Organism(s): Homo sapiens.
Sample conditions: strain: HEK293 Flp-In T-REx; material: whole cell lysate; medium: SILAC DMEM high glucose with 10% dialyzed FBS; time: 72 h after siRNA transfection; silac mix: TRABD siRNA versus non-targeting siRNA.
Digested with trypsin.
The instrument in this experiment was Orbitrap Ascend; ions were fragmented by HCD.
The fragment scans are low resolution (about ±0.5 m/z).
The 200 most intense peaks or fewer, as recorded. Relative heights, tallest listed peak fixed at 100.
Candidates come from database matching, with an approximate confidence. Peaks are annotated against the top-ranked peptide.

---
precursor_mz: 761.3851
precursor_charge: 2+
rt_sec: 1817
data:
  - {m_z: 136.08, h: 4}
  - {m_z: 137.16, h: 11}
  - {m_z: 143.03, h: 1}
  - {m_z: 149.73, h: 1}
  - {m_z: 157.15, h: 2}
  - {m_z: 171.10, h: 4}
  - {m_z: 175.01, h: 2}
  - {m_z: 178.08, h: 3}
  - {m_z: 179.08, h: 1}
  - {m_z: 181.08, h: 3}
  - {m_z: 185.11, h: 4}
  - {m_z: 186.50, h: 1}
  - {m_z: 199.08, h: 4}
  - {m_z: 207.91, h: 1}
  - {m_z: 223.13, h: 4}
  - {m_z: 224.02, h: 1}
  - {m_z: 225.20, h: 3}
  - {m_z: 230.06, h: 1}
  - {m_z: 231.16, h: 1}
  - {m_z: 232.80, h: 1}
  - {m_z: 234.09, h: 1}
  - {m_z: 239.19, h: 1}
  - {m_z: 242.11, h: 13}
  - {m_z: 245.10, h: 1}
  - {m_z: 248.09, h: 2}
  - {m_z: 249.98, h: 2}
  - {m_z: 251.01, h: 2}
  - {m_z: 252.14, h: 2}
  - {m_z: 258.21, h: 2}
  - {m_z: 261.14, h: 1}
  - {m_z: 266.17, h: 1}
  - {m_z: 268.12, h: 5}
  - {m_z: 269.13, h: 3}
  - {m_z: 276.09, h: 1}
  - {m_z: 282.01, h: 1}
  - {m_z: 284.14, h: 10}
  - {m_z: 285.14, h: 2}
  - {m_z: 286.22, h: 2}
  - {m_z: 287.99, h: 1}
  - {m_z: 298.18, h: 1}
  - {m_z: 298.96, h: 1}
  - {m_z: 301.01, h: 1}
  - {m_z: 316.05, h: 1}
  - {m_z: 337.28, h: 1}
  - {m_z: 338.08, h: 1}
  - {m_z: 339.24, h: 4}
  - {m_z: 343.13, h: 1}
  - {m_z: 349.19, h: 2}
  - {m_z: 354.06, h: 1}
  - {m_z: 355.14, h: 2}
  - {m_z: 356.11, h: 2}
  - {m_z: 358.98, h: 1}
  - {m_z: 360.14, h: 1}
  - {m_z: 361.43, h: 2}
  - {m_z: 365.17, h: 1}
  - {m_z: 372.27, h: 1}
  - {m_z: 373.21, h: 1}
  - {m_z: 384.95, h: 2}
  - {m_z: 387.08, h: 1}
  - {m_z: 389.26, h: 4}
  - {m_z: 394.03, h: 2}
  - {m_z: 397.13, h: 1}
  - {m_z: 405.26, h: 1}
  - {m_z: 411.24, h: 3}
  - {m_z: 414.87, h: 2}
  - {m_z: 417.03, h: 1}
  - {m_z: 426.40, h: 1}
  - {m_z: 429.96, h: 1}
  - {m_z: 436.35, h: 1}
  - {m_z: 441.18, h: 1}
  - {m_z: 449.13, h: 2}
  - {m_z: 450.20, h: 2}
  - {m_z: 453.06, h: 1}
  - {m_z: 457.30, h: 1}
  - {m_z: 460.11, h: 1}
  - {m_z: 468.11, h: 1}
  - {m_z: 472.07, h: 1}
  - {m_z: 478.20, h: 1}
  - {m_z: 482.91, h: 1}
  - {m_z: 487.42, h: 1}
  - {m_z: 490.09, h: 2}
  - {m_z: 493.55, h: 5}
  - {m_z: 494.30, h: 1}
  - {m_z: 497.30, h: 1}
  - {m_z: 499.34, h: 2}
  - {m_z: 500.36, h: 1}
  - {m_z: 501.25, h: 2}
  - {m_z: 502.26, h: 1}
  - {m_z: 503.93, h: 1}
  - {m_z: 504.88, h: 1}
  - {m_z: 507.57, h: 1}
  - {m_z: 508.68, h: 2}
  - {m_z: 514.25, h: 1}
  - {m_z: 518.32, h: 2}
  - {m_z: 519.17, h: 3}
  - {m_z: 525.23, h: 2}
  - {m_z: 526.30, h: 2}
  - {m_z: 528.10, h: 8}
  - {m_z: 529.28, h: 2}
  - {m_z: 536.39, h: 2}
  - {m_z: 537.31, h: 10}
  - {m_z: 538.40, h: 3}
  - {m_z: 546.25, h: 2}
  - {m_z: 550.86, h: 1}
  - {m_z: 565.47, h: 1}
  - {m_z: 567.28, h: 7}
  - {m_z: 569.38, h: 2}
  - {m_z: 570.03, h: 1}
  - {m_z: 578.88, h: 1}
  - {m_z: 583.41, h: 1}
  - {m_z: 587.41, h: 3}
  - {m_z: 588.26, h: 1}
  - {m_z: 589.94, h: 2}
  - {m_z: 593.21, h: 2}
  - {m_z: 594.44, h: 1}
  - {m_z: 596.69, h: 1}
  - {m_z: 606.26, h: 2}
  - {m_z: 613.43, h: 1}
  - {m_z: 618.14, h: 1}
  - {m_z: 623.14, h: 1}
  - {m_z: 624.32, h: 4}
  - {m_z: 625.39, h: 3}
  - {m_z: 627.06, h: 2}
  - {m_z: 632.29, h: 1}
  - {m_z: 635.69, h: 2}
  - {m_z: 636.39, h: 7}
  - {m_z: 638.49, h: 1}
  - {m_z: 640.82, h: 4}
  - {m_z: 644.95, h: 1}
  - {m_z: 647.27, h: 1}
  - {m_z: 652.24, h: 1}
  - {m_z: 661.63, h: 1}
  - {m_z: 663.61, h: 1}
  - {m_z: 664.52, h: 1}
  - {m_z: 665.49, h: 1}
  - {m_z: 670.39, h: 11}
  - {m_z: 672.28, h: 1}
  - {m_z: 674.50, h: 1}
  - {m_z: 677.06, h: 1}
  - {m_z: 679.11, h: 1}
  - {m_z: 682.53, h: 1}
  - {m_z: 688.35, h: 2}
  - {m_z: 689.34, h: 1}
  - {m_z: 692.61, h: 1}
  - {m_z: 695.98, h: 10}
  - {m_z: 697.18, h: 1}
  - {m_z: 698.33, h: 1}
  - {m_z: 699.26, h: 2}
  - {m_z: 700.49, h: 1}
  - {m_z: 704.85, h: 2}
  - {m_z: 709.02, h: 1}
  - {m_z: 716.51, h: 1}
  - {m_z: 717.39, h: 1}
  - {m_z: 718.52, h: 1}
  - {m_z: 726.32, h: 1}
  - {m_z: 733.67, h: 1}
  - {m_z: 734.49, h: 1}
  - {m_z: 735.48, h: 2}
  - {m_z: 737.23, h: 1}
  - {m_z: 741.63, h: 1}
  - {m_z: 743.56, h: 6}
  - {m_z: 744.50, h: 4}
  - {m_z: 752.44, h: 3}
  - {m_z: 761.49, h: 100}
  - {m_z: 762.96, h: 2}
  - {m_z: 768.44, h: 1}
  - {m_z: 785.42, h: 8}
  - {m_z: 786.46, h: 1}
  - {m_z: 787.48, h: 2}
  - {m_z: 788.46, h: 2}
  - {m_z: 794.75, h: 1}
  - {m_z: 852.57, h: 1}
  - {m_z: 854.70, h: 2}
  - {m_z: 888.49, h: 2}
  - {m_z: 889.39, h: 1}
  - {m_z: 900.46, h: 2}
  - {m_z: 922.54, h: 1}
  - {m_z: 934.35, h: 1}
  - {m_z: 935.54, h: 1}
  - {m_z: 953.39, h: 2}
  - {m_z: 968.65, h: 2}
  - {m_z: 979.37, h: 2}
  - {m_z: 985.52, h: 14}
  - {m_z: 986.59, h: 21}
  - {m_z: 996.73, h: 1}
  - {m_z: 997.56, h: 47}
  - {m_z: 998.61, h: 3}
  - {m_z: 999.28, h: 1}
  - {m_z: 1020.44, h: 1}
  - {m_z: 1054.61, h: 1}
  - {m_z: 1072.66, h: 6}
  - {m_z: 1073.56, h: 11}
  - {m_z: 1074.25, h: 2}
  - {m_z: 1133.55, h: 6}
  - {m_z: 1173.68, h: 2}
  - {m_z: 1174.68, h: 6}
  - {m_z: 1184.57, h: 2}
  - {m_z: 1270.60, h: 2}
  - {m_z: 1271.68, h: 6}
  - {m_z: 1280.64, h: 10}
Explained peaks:
997.56 y9
242.11 b2
670.39 y6
1280.64 y11
695.98 y12-H2O++
785.42 y7
567.28 y10++
1133.55 y10
389.26 b3
640.82 y11++
185.11 y1
225.20 b2-NH3
411.24 y3
998.61 y9 13C
900.46 y8
852.57 b7
372.27 b3-NH3
786.46 y7 13C
Proposed sequence: IQFK(+8)PDDGTTPER(+10)
Conf.: 0.99
Mods: a heavy SILAC label on K4 and a heavy SILAC label on R13
Molecular formula: C53[13C]12H102N12[15N]6O23
Share of listed intensity explained: 22%
Backbone bonds with an ion: 8 of 12
Precursor neutral mass: 1520.756 Da
Stretches of unproven order: I1-Q2, G8-T10, P11-E12